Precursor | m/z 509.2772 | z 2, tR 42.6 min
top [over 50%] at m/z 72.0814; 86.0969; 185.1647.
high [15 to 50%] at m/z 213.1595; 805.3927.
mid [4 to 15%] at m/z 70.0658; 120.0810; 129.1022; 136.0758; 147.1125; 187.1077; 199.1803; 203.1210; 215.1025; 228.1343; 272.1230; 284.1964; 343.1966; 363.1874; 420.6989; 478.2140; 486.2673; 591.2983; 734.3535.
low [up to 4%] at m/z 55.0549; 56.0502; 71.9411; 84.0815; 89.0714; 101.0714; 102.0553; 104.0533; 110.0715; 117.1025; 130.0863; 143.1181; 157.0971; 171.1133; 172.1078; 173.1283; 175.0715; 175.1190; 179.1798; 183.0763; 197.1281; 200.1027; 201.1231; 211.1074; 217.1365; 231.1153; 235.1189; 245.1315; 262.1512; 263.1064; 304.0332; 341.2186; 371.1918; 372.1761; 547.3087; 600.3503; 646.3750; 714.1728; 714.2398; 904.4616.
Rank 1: LVDQGSRSR
Confidence: outside chance, 35%
Precursor neutral mass: 1016.540 Da
Peak annotations: 72.08 = V immonium | 86.10 = L/I immonium | 101.07 = Q immonium | 175.12 = y1 | 185.16 = a2 | 187.11 = VD-CO internal | 213.16 = b2 | 215.10 = VD internal | 262.15 = y2 | 805.39 = y7 | 904.46 = y8

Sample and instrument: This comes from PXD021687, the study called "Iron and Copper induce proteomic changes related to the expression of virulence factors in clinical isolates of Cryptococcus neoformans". Origin (species): Cryptococcus neoformans VNI. The sample: strain: clinical isolate 2807 (VNI); material: cytoplasmic protein extract of yeast cells; medium: minimal medium. Proteolysis: trypsin. For these measurements the instrument was Q Exactive HF.